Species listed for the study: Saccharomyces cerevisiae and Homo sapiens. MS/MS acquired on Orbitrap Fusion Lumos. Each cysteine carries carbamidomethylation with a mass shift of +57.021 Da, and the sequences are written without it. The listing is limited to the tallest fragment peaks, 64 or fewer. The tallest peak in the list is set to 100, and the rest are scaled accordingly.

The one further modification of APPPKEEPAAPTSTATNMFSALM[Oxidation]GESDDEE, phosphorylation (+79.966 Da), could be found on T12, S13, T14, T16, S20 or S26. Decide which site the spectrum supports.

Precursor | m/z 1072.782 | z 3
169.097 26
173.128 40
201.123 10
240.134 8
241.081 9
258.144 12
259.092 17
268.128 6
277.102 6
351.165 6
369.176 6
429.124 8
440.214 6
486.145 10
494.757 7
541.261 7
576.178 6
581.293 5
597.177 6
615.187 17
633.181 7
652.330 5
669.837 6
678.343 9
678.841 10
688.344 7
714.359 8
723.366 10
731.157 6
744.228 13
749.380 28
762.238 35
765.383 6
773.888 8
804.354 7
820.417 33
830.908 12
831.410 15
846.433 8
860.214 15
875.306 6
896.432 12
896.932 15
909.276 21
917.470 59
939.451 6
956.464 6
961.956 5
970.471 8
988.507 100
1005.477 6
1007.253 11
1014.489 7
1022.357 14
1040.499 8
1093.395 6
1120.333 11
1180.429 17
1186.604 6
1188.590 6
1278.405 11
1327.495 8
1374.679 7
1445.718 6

The site turns out to be S26: APPPKEEPAAPTSTATNMFSALM[Oxidation]GES[Phospho]DDEE. y7 at 860.214, y8 at 1007.253 and y9 at 1120.333: consistent with S26, not with S20. Agreement with b17++ at 830.908, y7 at 860.214 and b18++ at 896.432 is found for S26 but not for T16. The ions b17++ at 830.908, y7 at 860.214 and b18++ at 896.432 fit S26 and not T14.

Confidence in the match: 99%
Ions assigned:
169.097: b2
240.134: int(PAA)
258.144: int(KE)
259.092: y2-H2O
277.102: y2
369.176: int(EPAA)
494.757: b10++
576.178: y5-H3PO4
581.293: int(PPKEE)
652.330: int(PKEEPA)
678.343: int(PPPKEE)
678.841: b14-H2O++
714.359: b15-H2O++
723.366: b15++
749.380: b7
762.238: y7-H3PO4
765.383: b16-NH3++
773.888: b16++
830.908: b17++
831.410: b17++ 13C
846.433: b8
860.214: y7
896.432: b18++
896.932: b18++ 13C
909.276: y8-H3PO4
917.470: b9
988.507: b10
1007.253: y8
1022.357: y9-H3PO4
1093.395: y10-H3PO4
1120.333: y9
1180.429: y11-H3PO4
1186.604: b12
1278.405: y11
1327.495: y12-H3PO4
1374.679: b14
1445.718: b15